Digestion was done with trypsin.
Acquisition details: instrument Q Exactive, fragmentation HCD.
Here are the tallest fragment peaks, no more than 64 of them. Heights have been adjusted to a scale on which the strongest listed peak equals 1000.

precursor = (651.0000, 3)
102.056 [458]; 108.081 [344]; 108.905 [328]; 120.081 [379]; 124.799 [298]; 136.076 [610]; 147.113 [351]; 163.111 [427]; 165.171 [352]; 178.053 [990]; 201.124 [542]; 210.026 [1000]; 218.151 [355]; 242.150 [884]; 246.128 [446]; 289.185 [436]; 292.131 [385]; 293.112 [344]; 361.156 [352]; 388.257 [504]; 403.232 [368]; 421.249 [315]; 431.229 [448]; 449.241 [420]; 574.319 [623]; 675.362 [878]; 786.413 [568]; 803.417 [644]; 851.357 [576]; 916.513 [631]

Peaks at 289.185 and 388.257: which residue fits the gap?
Taking the difference yields 99.072, in agreement with valine (V), residue mass 99.068.

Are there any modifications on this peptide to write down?
Yes. Modification(s): carbamidomethylation on C1.

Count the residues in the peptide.
Residues: 18.

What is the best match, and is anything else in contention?
C(+57.02)LSPTYELAIQTGEVAAK
Estimated confidence: very high, 99%

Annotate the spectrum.
internal IQ (242.150); y7 (675.362); y8 (803.417); y9 (916.513); y6 (574.319); imm(Y) (136.076); b7 (851.357); y8-NH3 (786.413); y2-NH3 (201.124); y4 (388.257); imm(E) (102.056); a2 (246.128); y3 (289.185); y2 (218.151); b3 (361.156); y1 (147.113); internal YE (293.112)